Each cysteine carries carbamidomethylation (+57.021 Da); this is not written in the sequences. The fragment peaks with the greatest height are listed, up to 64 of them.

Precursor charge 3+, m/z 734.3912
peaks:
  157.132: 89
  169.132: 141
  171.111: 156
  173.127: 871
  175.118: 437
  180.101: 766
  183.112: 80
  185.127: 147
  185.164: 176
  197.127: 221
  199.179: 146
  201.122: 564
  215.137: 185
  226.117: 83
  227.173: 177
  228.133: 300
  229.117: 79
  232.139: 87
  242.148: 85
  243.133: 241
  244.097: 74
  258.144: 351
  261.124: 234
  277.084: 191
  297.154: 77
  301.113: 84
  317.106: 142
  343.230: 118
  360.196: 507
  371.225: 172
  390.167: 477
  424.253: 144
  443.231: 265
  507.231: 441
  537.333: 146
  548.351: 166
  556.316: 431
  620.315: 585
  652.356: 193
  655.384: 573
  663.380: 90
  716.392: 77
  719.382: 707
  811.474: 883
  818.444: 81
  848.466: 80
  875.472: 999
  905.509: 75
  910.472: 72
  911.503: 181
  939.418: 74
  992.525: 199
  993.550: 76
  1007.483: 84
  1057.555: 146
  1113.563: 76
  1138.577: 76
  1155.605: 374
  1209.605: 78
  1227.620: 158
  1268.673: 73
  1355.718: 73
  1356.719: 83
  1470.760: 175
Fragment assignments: 875.472 y9; 811.474 y9-CH4SO; 173.127 a2; 719.382 y7; 620.315 y6; 655.384 y7-CH4SO; 201.122 b2; 360.196 y4; 507.231 y5; 175.118 y1; 556.316 y6-CH4SO; 258.144 b3; 228.133 internal LN; 443.231 y5-CH4SO; 243.133 internal LE; 261.124 internal LM[Oxidation]; 652.356 b7-NH3; 215.137 internal LE-CO; 911.503 b9; 371.225 b4; 1227.620 b12; 171.111 internal GI; 185.127 internal IA; 537.333 b6-H2O; 424.253 b5-H2O; 317.106 internal SDN; 343.230 a4; 157.132 internal IA-CO; 232.139 y2; 242.148 internal GIA; 818.444 y8; 183.112 b2-H2O; 1209.605 b12-H2O; 1113.563 b11
Candidate: TVGIALNLESDNVGVVLM[Oxidation]GAGR
Conf.: high
Mods: oxidation on M18 | Monoisotopic mass: 2200.1522 Da | Matched intensity: 70% | Backbone bonds with an ion: 14 of 21 | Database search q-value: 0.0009 | Order not fixed by the main ion series: T1-V2, A5-E9, S10-D11, G19-A20

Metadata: Digested with trypsin. Spectra were acquired on Q Exactive.